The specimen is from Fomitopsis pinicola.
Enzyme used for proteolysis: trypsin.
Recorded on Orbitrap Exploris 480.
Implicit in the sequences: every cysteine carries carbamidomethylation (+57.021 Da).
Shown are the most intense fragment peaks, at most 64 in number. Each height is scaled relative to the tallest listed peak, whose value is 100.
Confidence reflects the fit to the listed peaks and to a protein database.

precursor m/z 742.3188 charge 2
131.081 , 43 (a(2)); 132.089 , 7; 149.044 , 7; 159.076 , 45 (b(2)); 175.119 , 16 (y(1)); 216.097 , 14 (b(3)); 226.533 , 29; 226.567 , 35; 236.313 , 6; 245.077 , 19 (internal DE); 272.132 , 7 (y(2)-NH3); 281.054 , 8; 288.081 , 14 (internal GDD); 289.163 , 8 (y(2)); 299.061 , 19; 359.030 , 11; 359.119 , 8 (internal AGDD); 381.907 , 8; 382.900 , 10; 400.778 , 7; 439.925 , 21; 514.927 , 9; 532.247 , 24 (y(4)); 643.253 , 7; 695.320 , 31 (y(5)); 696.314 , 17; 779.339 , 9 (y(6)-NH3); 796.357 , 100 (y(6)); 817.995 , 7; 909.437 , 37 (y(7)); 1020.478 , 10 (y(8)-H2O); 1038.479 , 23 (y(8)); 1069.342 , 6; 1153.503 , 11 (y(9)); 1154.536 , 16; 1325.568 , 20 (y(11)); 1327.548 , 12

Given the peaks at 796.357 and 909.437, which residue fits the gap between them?
A residue mass of 113.084, that of leucine or isoleucine (L/I), matches the observed gap of 113.080.

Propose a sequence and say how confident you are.
SAGDDEITYNENR
P(correct): 0.99
Lower-ranked matches: none in contention

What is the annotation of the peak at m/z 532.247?
Identity of m/z 532.247: y(4) - the last 4 residues (NENR), charge 1+.